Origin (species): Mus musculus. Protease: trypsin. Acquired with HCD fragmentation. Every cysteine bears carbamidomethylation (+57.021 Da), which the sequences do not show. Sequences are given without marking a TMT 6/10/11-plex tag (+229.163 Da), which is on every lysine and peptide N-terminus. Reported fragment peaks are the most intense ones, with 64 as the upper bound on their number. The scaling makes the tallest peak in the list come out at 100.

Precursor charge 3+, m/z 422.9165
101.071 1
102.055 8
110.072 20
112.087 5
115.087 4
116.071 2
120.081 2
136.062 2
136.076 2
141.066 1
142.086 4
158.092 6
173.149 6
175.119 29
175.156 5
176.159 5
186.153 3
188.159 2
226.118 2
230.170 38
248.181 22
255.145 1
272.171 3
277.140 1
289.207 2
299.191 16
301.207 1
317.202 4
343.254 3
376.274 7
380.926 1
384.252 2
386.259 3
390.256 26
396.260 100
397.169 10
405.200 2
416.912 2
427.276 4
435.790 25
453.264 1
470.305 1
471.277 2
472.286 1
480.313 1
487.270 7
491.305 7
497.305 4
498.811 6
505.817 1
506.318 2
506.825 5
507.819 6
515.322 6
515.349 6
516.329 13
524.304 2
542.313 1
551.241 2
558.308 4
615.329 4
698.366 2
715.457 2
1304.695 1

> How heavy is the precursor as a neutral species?
1265.728 Da, the result of (m/z minus 1.00728) times 3.

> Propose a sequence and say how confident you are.
S[+79.9663]PGAIKR, probability 95%

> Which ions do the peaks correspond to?
intact tag = 230.170 | y1 = 175.119 | precursor-H3PO4+++ = 390.256 | y6++ = 435.790 | b1 = 397.169 | y2-NH3 = 515.349 | y1-NH3 = 158.092 | imm. R-NH3 = 112.087 | y6-NH3++ = 427.276 | b3 = 551.241 | b4-H3PO4 = 524.304 | int. PGA = 226.118 | precursor-H2O+++ = 416.912 | b3-H3PO4 = 453.264

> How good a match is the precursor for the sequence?
We calculate m/z 422.9160, so the error is +1.1 ppm.

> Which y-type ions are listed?
y1 and y6.

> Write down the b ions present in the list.
b1 and b3.

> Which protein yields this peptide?
SH3-containing GRB2-like protein 3-interacting protein 1 (Sgip1, Q8VD37), residues 160 to 166.